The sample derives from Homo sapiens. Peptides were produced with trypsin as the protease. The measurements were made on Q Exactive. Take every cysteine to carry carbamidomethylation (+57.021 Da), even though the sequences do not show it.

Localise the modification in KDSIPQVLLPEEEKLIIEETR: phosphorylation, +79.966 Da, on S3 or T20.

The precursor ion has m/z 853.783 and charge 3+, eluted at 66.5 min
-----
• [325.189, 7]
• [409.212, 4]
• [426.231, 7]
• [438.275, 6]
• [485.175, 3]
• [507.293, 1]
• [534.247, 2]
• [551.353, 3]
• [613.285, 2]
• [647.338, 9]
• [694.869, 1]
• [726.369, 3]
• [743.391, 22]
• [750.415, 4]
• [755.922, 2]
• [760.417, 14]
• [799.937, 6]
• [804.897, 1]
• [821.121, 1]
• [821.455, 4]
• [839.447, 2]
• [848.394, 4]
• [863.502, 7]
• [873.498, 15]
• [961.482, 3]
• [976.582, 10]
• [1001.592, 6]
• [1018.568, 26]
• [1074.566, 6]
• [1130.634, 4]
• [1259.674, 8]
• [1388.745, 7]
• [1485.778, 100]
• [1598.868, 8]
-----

There is a fit between y12++ at 743.391, y17++ at 1018.568 and y12 at 1485.778 and S3, and none between y12++ at 743.391, y17++ at 1018.568 and y12 at 1485.778 and T20. Position of the modification: S3. Written out: KDS[+79.9663]IPQVLLPEEEKLIIEETR.

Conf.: very high, 99%
Ions assigned: 1485.778 [y12] | 1018.568 [y17++] | 743.391 [y12++] | 873.498 [y7] | 760.417 [y6] | 976.582 [b9-H3PO4] | 647.338 [y5] | 1259.674 [y10] | 1598.868 [y13] | 863.502 [b8-H3PO4] | 1388.745 [y11] | 426.231 [b4-H3PO4] | 325.189 [internal PQV] | 1001.592 [y8] | 1074.566 [b9] | 799.937 [y13++] | 848.394 [b7] | 750.415 [b7-H3PO4] | 821.455 [precursor-H3PO4+++ iso1] | 1130.634 [y9] | 551.353 [internal PQVLL] | 726.369 [internal PEEEKL] | 961.482 [b8] | 534.247 [y4] | 613.285 [internal PEEEK] | 821.121 [precursor-H3PO4+++] | 694.869 [y11++]